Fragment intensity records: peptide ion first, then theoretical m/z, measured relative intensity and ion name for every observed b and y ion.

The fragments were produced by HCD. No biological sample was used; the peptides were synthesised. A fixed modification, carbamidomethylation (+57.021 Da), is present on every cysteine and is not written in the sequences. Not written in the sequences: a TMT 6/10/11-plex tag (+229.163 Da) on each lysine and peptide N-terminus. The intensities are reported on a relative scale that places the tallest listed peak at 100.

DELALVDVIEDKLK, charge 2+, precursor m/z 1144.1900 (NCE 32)
345.1971 = 27 = b1
376.2757 = 38 = y1
474.2397 = 38 = b2
489.3598 = 15 = y2
587.3238 = 44 = b3
651.9235 = 28 = y7^2
658.3609 = 67 = b4
709.4370 = 9 = y8^2
758.9712 = 5 = y9^2
771.4450 = 75 = b5
815.5132 = 7 = y10^2
846.6177 = 100 = y3
851.0317 = 9 = y11^2
870.5134 = 60 = b6
900.0138 = 12 = b12^2
907.5738 = 5 = y12^2
956.5558 = 20 = b13^2
961.6447 = 23 = y4
972.0951 = 31 = y13^2
985.5403 = 73 = b7
1084.6088 = 30 = b8
1090.6873 = 21 = y5
1197.6929 = 14 = b9
1203.7712 = 25 = y6
1302.8397 = 36 = y7
1326.7355 = 11 = b10
1417.8667 = 26 = y8
1441.7623 = 16 = b11
1516.9351 = 11 = y9
1630.0192 = 6 = y10
1701.0563 = 4 = y11

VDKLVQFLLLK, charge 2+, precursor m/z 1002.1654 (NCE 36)
329.2386 = 15 = b1
376.2757 = 100 = y1
444.2656 = 54 = b2
489.3598 = 62 = y2
571.3709 = 23 = b6^2
602.4438 = 46 = y3
644.9051 = 31 = b7^2
701.4471 = 46 = b8^2
715.5280 = 23 = y4
757.9892 = 31 = b9^2
780.5363 = 77 = y9^2
801.5234 = 23 = b3
838.0497 = 23 = y10^2
862.5963 = 31 = y5
914.6075 = 46 = b4
990.6549 = 38 = y6
1013.6760 = 38 = b5
1089.7234 = 23 = y7
1141.7345 = 38 = b6
1202.8074 = 8 = y8
1288.8030 = 31 = b7
1401.8870 = 38 = b8
1514.9711 = 31 = b9
1560.0653 = 15 = y9
1628.0552 = 15 = b10

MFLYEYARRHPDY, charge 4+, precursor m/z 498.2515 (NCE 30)
182.0812 = 4 = y1
297.1081 = 1 = y2
361.2107 = 32 = b1
394.1609 = 5 = y3
457.2143 = 5 = y10^3
457.7332 = 5 = y7^2
508.2791 = 94 = b2
532.9484 = 2 = b10^3
539.2649 = 29 = y8^2
603.6417 = 7 = b12^3
603.7861 = 84 = y9^2
621.3632 = 38 = b3
685.3178 = 100 = y10^2
730.3895 = 1 = b9^2
741.8599 = 8 = y11^2
784.4265 = 3 = b4

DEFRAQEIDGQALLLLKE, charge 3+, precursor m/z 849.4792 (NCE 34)
345.1971 = 12 = b1
389.2083 = 6 = b4^2
424.7268 = 3 = b5^2
474.2397 = 8 = b2
488.7561 = 3 = b6^2
505.3183 = 37 = y2
553.2774 = 16 = b7^2
609.8195 = 5 = b8^2
618.4024 = 39 = y3
621.3082 = 3 = b3
667.3329 = 100 = b9^2
695.8436 = 9 = b10^2
731.4865 = 40 = y4
759.8729 = 50 = b11^2
777.4092 = 2 = b4
795.3915 = 72 = b12^2
844.5705 = 27 = y5
851.9335 = 59 = b13^2
908.4756 = 32 = b14^2
957.6546 = 11 = y6
965.0176 = 15 = b15^2
1021.5596 = 5 = b16^2
1028.6917 = 8 = y7
1037.0989 = 4 = y16^2
1105.5476 = 3 = b7
1213.7717 = 14 = y9
1328.7987 = 2 = y10
1333.6586 = 5 = b9
1390.6801 = 2 = b10
1441.8827 = 1 = y11
1518.7386 = 2 = b11
1589.7758 = 2 = b12
1702.8597 = 2 = b13

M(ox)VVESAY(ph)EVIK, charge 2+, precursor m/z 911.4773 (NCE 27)
376.2757 = 100 = y1
377.2056 = 29 = b1
476.2740 = 34 = b2
489.3598 = 25 = y2
575.3424 = 35 = b3
588.4282 = 18 = y3
704.3850 = 37 = b4
717.4708 = 5 = y4
791.4171 = 11 = b5
960.5005 = 9 = y5
1031.5376 = 12 = y6
1118.5696 = 32 = y7
1234.5264 = 9 = b8
1247.6122 = 21 = y8
1333.5948 = 12 = b9
1346.6807 = 21 = y9
1445.7490 = 15 = y10
1446.6790 = 28 = b10